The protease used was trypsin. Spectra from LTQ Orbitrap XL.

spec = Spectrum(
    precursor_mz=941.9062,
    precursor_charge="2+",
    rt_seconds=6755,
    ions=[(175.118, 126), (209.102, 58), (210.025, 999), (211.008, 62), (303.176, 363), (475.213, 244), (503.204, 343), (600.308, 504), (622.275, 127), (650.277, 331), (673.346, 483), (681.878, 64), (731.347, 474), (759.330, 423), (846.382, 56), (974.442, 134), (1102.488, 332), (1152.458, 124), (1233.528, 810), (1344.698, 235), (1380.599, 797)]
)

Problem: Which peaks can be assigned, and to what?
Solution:
mz,ion
175.12,y1
303.18,y2
600.31,y5
731.35,y6
846.38,y7
974.44,y8
1102.49,y9
1233.53,y10
1380.60,y11
759.33,y12++
503.20,b4
650.28,b5
1152.46,b9
475.21,a4
622.28,a5
209.10,internal-AH

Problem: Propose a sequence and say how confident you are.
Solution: MYAHFMQQDMPAEQR
Confidence in the match: near certain, 99%